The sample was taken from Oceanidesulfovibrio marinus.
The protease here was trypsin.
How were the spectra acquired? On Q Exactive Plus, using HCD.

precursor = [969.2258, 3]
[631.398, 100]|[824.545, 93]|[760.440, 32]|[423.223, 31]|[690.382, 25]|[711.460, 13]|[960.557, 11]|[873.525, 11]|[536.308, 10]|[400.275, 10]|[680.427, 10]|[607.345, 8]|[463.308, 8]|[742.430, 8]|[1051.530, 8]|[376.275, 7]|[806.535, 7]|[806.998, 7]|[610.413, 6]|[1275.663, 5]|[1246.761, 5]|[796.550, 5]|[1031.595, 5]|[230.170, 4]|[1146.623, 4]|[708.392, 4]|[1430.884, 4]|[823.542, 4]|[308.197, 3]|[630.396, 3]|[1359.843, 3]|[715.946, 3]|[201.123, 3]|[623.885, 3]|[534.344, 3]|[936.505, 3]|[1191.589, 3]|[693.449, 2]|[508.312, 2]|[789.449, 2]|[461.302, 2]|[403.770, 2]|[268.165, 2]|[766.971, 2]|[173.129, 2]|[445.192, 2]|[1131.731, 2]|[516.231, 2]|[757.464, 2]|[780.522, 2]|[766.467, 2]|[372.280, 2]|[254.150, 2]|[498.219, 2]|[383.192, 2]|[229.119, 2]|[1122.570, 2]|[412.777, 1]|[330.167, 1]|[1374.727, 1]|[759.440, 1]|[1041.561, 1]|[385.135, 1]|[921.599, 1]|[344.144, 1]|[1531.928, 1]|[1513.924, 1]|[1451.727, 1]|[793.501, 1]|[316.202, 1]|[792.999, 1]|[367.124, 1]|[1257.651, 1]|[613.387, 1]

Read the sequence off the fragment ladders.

For precursor m/z 969.2258 and charge 3+: neutral mass 2904.656 Da.

y series, C-terminal end first, starting from the mass of water plus a proton (19.018):
y1 376.275: +357.257 = K(+229.16)
y2 463.308: +87.033 = S
y3 534.344: +71.036 = A
y4 631.398: +97.054 = P
y5 760.440: +129.042 = E
y6 873.525: +113.085 = L/I
y7 960.557: +87.032 = S
y8 1031.595: +71.038 = A
y9 1146.623: +115.028 = D
y10 1275.663: +129.040 = E
y11 1374.727: +99.064 = V
Subtract the last y ion from the whole peptide (MH+): 1530.94 = a gap that this step does not resolve

b series, N-terminal end first, starting from the mass of a proton (1.007):
b2 400.275: +399.268 = perhaps A + V, or G + L/I, after taking off the terminal +229.16 (order unknown)
b4 610.413: +210.138 = perhaps L/I + P (order unknown)
b5 711.460: +101.047 = T
b6 824.545: +113.085 = L/I
b7 921.599: +97.054 = P
b9 1131.731: +210.132 = perhaps L/I + P (order unknown)
b10 1246.761: +115.030 = D
b11 1359.843: +113.082 = L/I
b12 1430.884: +71.041 = A
b13 1531.928: +101.044 = T

Combined: (399.268 Da)(210.138 Da)TLP(210.132 Da)DLATVEDASLEPASK[TMT6plex]. These steps give only the mass of each gap. Mass does not tell L from I, so L stands for either.

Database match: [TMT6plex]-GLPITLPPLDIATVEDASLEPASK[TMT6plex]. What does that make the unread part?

The gap of 399.268 is [TMT6plex]-GL, calculated 399.268.
The gap of 210.138 is PI, calculated 210.137.
The gap of 210.132 is PL, calculated 210.137.
Whole peptide: calculated 2904.647 Da, measured 2904.656.

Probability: 99%
Fragment assignments:
376.28 → y1 +K[TMT6plex]
463.31 → y2 +S
534.34 → y3 +A
631.40 → y4 +P
316.20 → y4 2+
760.44 → y5 +E
873.53 → y6 +L
960.56 → y7 +S
1031.60 → y8 +A
1146.62 → y9 +D
1275.66 → y10 +E
1374.73 → y11 +V
1041.56 → y18 2+
400.28 → b2 +[TMT6plex]-GL
610.41 → b4 +PI
711.46 → b5 +T
824.55 → b6 +L
921.60 → b7 +P
1131.73 → b9 +PL
1246.76 → b10 +D
1359.84 → b11 +I
1430.88 → b12 +A
1531.93 → b13 +T
613.39 → y4-H2O
742.43 → y5-H2O
1257.65 → y10-H2O
693.45 → b5-H2O
806.54 → b6-H2O
1513.92 → b13-H2O
372.28 → a2
796.55 → a6
173.13 → TV-CO internal
201.12 → TV internal
229.12 → LD internal
308.20 → LPP internal
330.17 → TVE internal
344.14 → VED internal
423.22 → PPLD internal
445.19 → TVED internal
536.31 → PPLDI internal
607.35 → PPLDIA internal
230.17 → cleaved tag